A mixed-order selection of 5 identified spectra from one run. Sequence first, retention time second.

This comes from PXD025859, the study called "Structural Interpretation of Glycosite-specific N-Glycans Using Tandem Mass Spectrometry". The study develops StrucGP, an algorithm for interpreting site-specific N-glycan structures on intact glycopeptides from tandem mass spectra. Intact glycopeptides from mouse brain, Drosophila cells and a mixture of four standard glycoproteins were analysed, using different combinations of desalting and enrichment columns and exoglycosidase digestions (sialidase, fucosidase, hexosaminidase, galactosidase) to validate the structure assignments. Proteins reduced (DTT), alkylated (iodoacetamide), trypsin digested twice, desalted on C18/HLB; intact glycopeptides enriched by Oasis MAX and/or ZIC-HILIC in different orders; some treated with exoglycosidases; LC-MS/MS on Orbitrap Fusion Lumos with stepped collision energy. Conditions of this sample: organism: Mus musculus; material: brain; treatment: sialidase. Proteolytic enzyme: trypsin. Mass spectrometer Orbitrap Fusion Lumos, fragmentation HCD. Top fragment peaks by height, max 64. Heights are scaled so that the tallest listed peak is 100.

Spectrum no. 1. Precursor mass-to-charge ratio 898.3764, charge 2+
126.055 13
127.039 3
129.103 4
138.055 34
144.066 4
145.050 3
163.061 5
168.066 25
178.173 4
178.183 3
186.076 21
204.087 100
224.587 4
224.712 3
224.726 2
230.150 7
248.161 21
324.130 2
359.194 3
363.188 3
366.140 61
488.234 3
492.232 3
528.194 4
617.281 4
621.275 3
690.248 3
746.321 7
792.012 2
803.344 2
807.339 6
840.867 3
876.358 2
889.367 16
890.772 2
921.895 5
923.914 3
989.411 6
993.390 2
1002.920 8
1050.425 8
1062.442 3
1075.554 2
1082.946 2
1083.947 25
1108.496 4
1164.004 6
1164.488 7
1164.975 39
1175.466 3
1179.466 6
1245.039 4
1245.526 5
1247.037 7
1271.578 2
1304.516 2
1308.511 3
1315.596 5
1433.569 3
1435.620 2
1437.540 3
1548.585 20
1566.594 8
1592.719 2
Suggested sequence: TKEEEEGGEGEEEDTK (confidence 99%)
Assigned peaks:
126.055 13 ?
127.039 3 ?
129.103 4 y1-H2O
138.055 34 ?
144.066 4 ?
145.050 3 ?
163.061 5 ?
168.066 25 ?
178.173 4 ?
178.183 3 ?
186.076 21 ?
204.087 100 ?
224.587 4 ?
224.712 3 ?
224.726 2 ?
230.150 7 b2
248.161 21 y2
324.130 2 ?
359.194 3 b3
363.188 3 y3
366.140 61 ?
488.234 3 b4
492.232 3 y4
528.194 4 ?
617.281 4 b5
621.275 3 y5
690.248 3 ?
746.321 7 b6
792.012 2 ?
803.344 2 b7
807.339 6 y7
840.867 3 ?
876.358 2 ?
889.367 16 prec-H2O^2+
890.772 2 ?
921.895 5 ?
923.914 3 ?
989.411 6 b9
993.390 2 ?
1002.920 8 ?
1050.425 8 y10
1062.442 3 ?
1075.554 2 ?
1082.946 2 ?
1083.947 25 ?
1108.496 4 ?
1164.004 6 ?
1164.488 7 ?
1164.975 39 ?
1175.466 3 b11
1179.466 6 y11
1245.039 4 ?
1245.526 5 ?
1247.037 7 ?
1271.578 2 ?
1304.516 2 b12
1308.511 3 y12
1315.596 5 ?
1433.569 3 b13
1435.620 2 ?
1437.540 3 ?
1548.585 20 b14
1566.594 8 y14
1592.719 2 ?
Elution time: 19.6 minutes

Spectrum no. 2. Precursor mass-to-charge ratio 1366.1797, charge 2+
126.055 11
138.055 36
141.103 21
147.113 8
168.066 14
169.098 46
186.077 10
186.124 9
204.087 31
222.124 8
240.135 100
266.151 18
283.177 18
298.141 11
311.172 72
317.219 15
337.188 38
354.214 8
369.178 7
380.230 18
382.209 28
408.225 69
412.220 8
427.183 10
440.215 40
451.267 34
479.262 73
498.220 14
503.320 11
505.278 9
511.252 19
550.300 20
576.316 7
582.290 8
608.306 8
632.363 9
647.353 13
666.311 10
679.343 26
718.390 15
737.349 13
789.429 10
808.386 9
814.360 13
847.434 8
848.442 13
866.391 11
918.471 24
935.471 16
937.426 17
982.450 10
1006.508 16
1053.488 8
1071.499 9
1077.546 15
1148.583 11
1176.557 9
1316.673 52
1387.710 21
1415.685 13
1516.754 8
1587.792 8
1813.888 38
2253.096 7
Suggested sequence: APAPAAPAAAEPQ(+0.98)AEAPAAAASSEQ(+0.98)SVAVK (confidence 98%)
Assigned peaks:
126.055 11 ?
138.055 36 ?
141.103 21 a2
147.113 8 y1
168.066 14 ?
169.098 46 b2
186.077 10 ?
186.124 9 ?
204.087 31 ?
222.124 8 b3-H2O
240.135 100 b3
266.151 18 internal-PAP
283.177 18 ?
298.141 11 internal-AEP
311.172 72 internal-APAA
317.219 15 y3
337.188 38 b4
354.214 8 ?
369.178 7 internal-AAEP
380.230 18 a5
382.209 28 internal-PAAAA
408.225 69 b5
412.220 8 ?
427.183 10 internal-AEPQ(+0.98)
440.215 40 internal-PAAAE
451.267 34 a6
479.262 73 b6
498.220 14 internal-PQ(+0.98)AEA
503.320 11 y5
505.278 9 internal-PAPAAP
511.252 19 ?
550.300 20 ?
576.316 7 b7
582.290 8 ?
608.306 8 ?
632.363 9 y6
647.353 13 b8
666.311 10 ?
679.343 26 ?
718.390 15 b9
737.349 13 ?
789.429 10 b10
808.386 9 ?
814.360 13 ?
847.434 8 ?
848.442 13 y8
866.391 11 ?
918.471 24 b11
935.471 16 y9
937.426 17 ?
982.450 10 ?
1006.508 16 y10
1053.488 8 ?
1071.499 9 ?
1077.546 15 y11
1148.583 11 y12
1176.557 9 ?
1316.673 52 y14
1387.710 21 y15
1415.685 13 b16
1516.754 8 y16
1587.792 8 y17
1813.888 38 y19
2253.096 7 y24
Elution time: 56.6 minutes

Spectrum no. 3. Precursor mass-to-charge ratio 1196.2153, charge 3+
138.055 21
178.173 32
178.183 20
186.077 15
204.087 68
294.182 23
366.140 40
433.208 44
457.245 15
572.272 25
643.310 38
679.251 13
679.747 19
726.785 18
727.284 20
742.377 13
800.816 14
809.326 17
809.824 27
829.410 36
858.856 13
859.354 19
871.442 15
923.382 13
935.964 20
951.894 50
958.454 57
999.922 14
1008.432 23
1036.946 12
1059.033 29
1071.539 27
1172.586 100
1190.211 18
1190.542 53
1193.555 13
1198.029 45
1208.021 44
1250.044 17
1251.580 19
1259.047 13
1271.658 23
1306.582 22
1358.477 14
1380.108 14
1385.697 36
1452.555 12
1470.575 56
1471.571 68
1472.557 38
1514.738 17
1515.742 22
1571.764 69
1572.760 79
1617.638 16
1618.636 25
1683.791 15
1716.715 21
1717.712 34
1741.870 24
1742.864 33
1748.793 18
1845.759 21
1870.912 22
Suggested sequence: HDSEQDNSDNNTIFVQ(+0.98)GLGENVTIESVADYFK (confidence 90%)
Assigned peaks:
138.055 21 ?
178.173 32 ?
178.183 20 ?
186.077 15 ?
204.087 68 ?
294.182 23 y2
366.140 40 ?
433.208 44 internal-FVQ(+0.98)G
457.245 15 y3
572.272 25 y4
643.310 38 y5
679.251 13 b12^2+
679.747 19 b12^2+ iso1
726.785 18 b13-H2O^2+
727.284 20 b13-NH3^2+
742.377 13 y6
800.816 14 b14-NH3^2+
809.326 17 b14^2+
809.824 27 b14^2+ iso1
829.410 36 y7
858.856 13 b15^2+
859.354 19 b15^2+ iso1
871.442 15 y16^2+
923.382 13 b16^2+
935.964 20 y17^2+
951.894 50 b17^2+
958.454 57 y8
999.922 14 b18-NH3^2+
1008.432 23 b18^2+
1036.946 12 b19^2+
1059.033 29 y19^2+
1071.539 27 y9
1172.586 100 y10
1190.211 18 prec-H2O^3+
1190.542 53 prec-NH3^3+
1193.555 13 ?
1198.029 45 ?
1208.021 44 b22^2+
1250.044 17 b23-NH3^2+
1251.580 19 ?
1259.047 13 ?
1271.658 23 y11
1306.582 22 b24-NH3^2+
1358.477 14 ?
1380.108 14 ?
1385.697 36 y12
1452.555 12 b13-H2O
1470.575 56 b13
1471.571 68 b13 iso1
1472.557 38 ?
1514.738 17 y13
1515.742 22 y13 iso1
1571.764 69 y14
1572.760 79 y14 iso1
1617.638 16 b14
1618.636 25 b14 iso1
1683.791 15 ?
1716.715 21 b15
1717.712 34 b15 iso1
1741.870 24 y16
1742.864 33 y16 iso1
1748.793 18 ?
1845.759 21 b16
1870.912 22 y17
Elution time: 98.1 minutes

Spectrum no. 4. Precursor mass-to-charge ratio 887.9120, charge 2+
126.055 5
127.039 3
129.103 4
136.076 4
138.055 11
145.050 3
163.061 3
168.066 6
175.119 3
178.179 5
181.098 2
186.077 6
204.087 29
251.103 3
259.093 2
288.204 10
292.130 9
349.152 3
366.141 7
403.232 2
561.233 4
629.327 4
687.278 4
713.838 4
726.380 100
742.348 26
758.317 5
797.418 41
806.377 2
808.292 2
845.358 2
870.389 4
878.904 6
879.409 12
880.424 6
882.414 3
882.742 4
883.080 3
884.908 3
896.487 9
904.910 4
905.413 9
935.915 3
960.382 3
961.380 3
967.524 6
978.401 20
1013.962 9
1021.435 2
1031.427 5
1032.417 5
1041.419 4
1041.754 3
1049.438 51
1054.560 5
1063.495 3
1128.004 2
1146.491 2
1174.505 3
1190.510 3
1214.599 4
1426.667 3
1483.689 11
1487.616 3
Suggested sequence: YQGPDC(+57.02)SAVAPPEDLR (confidence 99%)
Assigned peaks:
126.055 5 ?
127.039 3 ?
129.103 4 ?
136.076 4 imm(Y)
138.055 11 ?
145.050 3 ?
163.061 3 ?
168.066 6 ?
175.119 3 y1
178.179 5 ?
181.098 2 ?
186.077 6 ?
204.087 29 ?
251.103 3 ?
259.093 2 ?
288.204 10 y2
292.130 9 b2
349.152 3 b3
366.141 7 ?
403.232 2 y3
561.233 4 b5
629.327 4 y5
687.278 4 ?
713.838 4 y13^2+
726.380 100 y6
742.348 26 y14^2+
758.317 5 ?
797.418 41 y7
806.377 2 y15^2+
808.292 2 b7
845.358 2 ?
870.389 4 ?
878.904 6 prec-H2O^2+
879.409 12 prec-H2O^2+ iso1
880.424 6 ?
882.414 3 ?
882.742 4 ?
883.080 3 ?
884.908 3 ?
896.487 9 y8
904.910 4 ?
905.413 9 ?
935.915 3 ?
960.382 3 b9-H2O
961.380 3 b9-NH3
967.524 6 y9
978.401 20 b9
1013.962 9 ?
1021.435 2 ?
1031.427 5 b10-H2O
1032.417 5 b10-NH3
1041.419 4 ?
1041.754 3 ?
1049.438 51 b10
1054.560 5 y10
1063.495 3 ?
1128.004 2 ?
1146.491 2 b11
1174.505 3 ?
1190.510 3 ?
1214.599 4 ?
1426.667 3 y13
1483.689 11 y14
1487.616 3 b14
Elution time: 54.2 minutes

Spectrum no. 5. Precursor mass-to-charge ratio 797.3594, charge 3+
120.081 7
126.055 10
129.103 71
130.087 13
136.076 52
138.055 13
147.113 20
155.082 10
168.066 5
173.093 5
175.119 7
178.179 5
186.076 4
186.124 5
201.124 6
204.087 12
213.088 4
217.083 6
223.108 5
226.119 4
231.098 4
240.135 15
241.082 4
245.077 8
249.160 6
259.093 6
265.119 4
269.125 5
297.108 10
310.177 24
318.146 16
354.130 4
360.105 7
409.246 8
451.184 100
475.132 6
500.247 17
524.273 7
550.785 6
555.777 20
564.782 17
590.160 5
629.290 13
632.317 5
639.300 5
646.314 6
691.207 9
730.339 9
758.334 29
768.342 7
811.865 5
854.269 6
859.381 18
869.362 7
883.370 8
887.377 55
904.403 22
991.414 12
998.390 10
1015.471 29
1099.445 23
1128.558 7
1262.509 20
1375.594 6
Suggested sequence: ERVDEEQ(+0.98)KLYTDDEDDVYK (confidence 99%)
Assigned peaks:
120.081 7 ?
126.055 10 ?
129.103 71 y1-H2O
130.087 13 y1-NH3
136.076 52 imm(Y)
138.055 13 ?
147.113 20 y1
155.082 10 ?
168.066 5 ?
173.093 5 ?
175.119 7 ?
178.179 5 ?
186.076 4 ?
186.124 5 ?
201.124 6 ?
204.087 12 ?
213.088 4 ?
217.083 6 internal-TD
223.108 5 ?
226.119 4 ?
231.098 4 internal-EE-CO
240.135 15 ?
241.082 4 internal-EE-H2O
245.077 8 internal-DE
249.160 6 ?
259.093 6 internal-EE
265.119 4 internal-YT
269.125 5 b2-NH3
297.108 10 ?
310.177 24 y2
318.146 16 ?
354.130 4 ?
360.105 7 internal-DDE
409.246 8 y3
451.184 100 ?
475.132 6 internal-DDED
500.247 17 b4
524.273 7 y4
550.785 6 ?
555.777 20 b9-H2O^2+
564.782 17 b9^2+
590.160 5 ?
629.290 13 b5
632.317 5 ?
639.300 5 y5
646.314 6 b10^2+
691.207 9 ?
730.339 9 a6
758.334 29 b6
768.342 7 y6
811.865 5 b13^2+
854.269 6 ?
859.381 18 a7
869.362 7 b7-H2O
883.370 8 y7
887.377 55 b7
904.403 22 ?
991.414 12 b16^2+
998.390 10 y8
1015.471 29 b8
1099.445 23 y9
1128.558 7 b9
1262.509 20 y10
1375.594 6 y11
Elution time: 51.1 minutes